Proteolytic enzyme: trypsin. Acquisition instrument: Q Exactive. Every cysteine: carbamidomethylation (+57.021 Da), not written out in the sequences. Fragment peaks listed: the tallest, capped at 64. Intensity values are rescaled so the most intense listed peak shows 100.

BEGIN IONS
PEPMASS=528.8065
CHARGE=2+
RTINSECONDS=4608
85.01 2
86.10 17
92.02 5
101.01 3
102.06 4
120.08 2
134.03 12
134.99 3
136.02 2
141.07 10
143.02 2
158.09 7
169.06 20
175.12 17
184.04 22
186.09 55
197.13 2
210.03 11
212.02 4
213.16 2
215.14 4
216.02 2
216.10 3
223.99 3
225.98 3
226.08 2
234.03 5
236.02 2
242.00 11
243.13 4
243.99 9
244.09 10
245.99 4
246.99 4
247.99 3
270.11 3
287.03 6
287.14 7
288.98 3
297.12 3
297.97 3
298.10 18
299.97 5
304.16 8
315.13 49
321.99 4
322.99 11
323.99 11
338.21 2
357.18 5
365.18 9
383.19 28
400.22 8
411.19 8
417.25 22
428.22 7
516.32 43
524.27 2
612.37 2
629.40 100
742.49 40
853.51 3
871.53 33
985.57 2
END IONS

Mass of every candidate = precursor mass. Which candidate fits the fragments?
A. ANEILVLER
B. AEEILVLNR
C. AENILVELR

The answer is A. Matched b and y fragment ions: 11 for A, 2 for B and 8 for C.

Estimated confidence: 0.99
Interpreted peaks: 86.10 immonium L/I, 102.06 immonium E, 158.09 a2, 169.06 b2-17, 175.12 y1, 186.09 b2, 213.16 LV internal, 215.14 EI-28 internal, 216.10 NE-28 internal, 226.08 NE-18 internal, 243.13 EI internal, 244.09 NE internal, 287.14 a3, 297.12 b3-18, 298.10 b3-17, 304.16 y2, 315.13 b3, 357.18 NEI internal, 400.22 y3-17, 411.19 b4-17, 417.25 y3, 428.22 b4, 516.32 y4, 524.27 b5-17, 612.37 y5-17, 629.40 y5, 742.49 y6, 853.51 y7-18, 871.53 y7, 985.57 y8